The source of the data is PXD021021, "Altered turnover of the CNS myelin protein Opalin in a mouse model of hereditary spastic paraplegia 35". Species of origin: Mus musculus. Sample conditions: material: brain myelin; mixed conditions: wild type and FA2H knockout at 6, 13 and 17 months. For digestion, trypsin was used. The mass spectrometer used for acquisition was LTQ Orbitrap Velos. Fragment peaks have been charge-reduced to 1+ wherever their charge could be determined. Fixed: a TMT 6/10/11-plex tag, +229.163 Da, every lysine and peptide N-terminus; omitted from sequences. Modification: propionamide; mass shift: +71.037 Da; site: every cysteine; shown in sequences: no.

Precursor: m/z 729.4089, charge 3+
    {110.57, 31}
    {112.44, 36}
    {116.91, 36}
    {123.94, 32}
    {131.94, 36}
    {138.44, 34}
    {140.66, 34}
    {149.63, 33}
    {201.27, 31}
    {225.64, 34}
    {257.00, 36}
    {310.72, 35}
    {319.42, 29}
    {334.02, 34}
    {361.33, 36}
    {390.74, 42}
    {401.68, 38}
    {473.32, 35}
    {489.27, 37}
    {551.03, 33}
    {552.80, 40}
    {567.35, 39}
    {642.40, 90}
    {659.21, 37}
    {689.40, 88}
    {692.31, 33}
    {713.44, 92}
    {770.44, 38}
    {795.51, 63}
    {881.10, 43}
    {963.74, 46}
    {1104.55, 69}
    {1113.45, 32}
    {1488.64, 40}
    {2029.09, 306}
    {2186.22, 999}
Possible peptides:
* SLYSEPFKECPK, 90%
Molecular formula: C92[13C]12H163N18[15N]3O27S; Matched intensity: 44%; Protein match: Microtubule-associated protein 6 (Map6, Q7TSJ2); Residues the ladder does not order: S1-E5, P6-F7, K8-E9, P11-K12
Ion assignments: 473.32 y2, 567.35 y5^2, 689.40 y7^2, 770.44 b9^2, 2186.22 parent